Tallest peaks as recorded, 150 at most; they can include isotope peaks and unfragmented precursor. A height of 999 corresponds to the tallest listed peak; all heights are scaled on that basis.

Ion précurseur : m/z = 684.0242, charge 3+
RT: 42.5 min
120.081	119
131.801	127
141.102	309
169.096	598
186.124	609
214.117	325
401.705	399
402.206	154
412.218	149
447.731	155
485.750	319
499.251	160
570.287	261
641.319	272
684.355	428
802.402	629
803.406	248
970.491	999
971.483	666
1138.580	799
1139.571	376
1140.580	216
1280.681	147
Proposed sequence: NVVDAAALSAPAPAPLSQSDR
Reliability: very likely
Not ruled out: none in contention
Theoretical neutral mass: 2049.0491 Da | Explained intensity: 72% | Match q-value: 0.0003 | From protein: Flocculation protein FLO11 (tsct-2, A0A7R9SUI8) | Organism: Caenorhabditis elegans | Observed mass: 2049.051 Da | Order not shown by the fragments: N1-V2, V3-A5, L8-A10, P11-A12, P13-A14, P15-R21
Ion assignments:
* 802.402 = y7
* 401.705 = y7^2
* 970.491 = y9
* 485.750 = y9^2
* 1138.580 = y11
* 214.117 = b2
* 499.251 = b5
* 570.287 = b6
* 641.319 = b7
* 186.124 = a2
* 141.102 = int AP-CO
* 169.096 = int AP
* 402.206 = y7^2 13C
* 803.406 = y7 13C

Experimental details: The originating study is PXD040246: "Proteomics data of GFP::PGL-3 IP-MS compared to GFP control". The material is from Caenorhabditis elegans. Immunoprecipitation-mass spectrometry was used to identify protein components of PGL granules in heat-stressed Caenorhabditis elegans embryos. GFP::PGL-3 was pulled down with GFP-Trap beads from extracts of embryos grown at 26 °C and compared with a GFP-only control pull-down. Recorded for this sample: material: embryos; treatment: heat stress (26 °C); extract: GFP-Trap immunoprecipitation. The proteins were cleaved with trypsin. The instrument in this experiment was Orbitrap Exploris 480; ions were fragmented by HCD.